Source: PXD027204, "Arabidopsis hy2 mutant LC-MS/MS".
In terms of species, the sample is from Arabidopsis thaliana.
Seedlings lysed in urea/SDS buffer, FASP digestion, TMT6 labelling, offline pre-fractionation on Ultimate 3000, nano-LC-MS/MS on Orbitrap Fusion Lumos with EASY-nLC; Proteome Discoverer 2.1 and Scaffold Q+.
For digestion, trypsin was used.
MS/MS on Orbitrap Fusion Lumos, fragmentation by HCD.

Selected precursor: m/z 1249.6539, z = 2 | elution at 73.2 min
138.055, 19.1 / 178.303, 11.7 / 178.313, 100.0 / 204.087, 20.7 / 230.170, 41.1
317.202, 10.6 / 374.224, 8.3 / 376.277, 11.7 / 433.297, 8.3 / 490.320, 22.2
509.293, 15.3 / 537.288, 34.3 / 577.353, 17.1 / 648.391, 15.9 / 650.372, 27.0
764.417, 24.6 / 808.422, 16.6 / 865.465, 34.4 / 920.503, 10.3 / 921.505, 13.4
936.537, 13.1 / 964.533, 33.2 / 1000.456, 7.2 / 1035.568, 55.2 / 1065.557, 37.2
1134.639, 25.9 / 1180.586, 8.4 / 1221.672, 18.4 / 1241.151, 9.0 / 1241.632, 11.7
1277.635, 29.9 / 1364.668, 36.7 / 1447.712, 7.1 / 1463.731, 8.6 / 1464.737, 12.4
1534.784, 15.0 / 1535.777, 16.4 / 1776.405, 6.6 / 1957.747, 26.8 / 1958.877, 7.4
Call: [+229.1629]-SGYLNTVAVSPDGSLC[+57.0215]ASGGK[+229.1629] (high, 99%)
Molecular formula: C101[13C]8H178N26[15N]2O36S
Calculated monoisotopic mass: 2497.2888 Da
Error: +1.8 ppm
Explained intensity: 73%
Bonds covered: 19 of 20
Order not fixed by the main ion series: G13-S14
Annotated peaks: intact tag 230.170; b1 317.202; b2 374.224; y1 376.277; y2 433.297; y3 490.320; a3 509.293; b3 537.288; y4 577.353; y5 648.391; b4 650.372; b5 764.417; y6 808.422; b6 865.465; y7 921.505; a7 936.537; b7 964.533; b8 1035.568; y9 1065.557; b9 1134.639; y10 1180.586; b10 1221.672; precursor-NH3²⁺ 1241.151; y11 1277.635; y12 1364.668; y13 1463.731; y13 13C 1464.737; y14 1534.784; y14 13C 1535.777